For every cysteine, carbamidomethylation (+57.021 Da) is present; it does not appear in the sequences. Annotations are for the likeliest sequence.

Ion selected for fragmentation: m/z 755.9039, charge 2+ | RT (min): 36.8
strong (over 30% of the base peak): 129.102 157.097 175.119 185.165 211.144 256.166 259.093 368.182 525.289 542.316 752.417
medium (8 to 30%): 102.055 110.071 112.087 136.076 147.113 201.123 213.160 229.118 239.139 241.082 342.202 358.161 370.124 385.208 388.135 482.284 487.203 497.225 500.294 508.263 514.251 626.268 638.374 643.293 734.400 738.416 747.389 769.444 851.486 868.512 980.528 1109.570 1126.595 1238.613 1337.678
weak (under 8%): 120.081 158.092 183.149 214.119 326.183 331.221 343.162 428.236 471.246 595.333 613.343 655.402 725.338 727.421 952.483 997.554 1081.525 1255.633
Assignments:
| m/z | ion |
|---|---|
| 175.119 | y1 +R |
| 331.221 | y2 +R |
| 542.316 | y4 +PN |
| 655.402 | y5 +I |
| 769.444 | y6 +N |
| 868.512 | y7 +V |
| 997.554 | y8 +E |
| 1126.595 | y9 +E |
| 1255.633 | y10 +E |
| 157.097 | b1 +(carb)-L |
| 256.166 | b2 +V |
| 385.208 | b3 +E |
| 514.251 | b4 +E |
| 643.293 | b5 +E |
| 158.092 | y1-17 |
| 428.236 | y3-17 |
| 525.289 | y4-17 |
| 638.374 | y5-17 |
| 752.417 | y6-17 |
| 851.486 | y7-17 |
| 980.528 | y8-17 |
| 1109.570 | y9-17 |
| 1238.613 | y10-17 |
| 1337.678 | y11-17 |
| 129.102 | a1 |
| 747.389 | precursor-17^2 |
| 183.149 | internal IP-28 |
| 201.123 | internal VE-28 |
| 211.144 | internal IP |
| 214.119 | internal VN |
| 229.118 | internal VE |
| 241.082 | internal EE-18 |
| 259.093 | internal EE |
| 343.162 | internal EVN |
| 358.161 | internal VEE |
| 370.124 | internal EEE-18 |
| 388.135 | internal EEE |
| 487.203 | internal VEEE |
| 102.055 | immonium E |
| 112.087 | immonium R-17 |
Candidates, best first: {"(carb)-LVEEEVNIPNRR": "secure, 99%"}
Modifications: carbamylation on the N-terminus
Formula: C63H107N21O22
Theoretical neutral mass: 1509.7900 Da
Error: +2.2 ppm
Bonds covered: 10 of 11
Observed mass: 1509.793 Da

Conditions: Material from Homo sapiens was analysed. Sample details: clinical group: histologically normal; time: adult; material: monocytes; extract: basic reversed-phase peptide fractionation; method: basic reversed-phase fractionation, LTQ Orbitrap Velos; fraction: 21. Proteins were proteolysed with trypsin. The fragmentation method was HCD.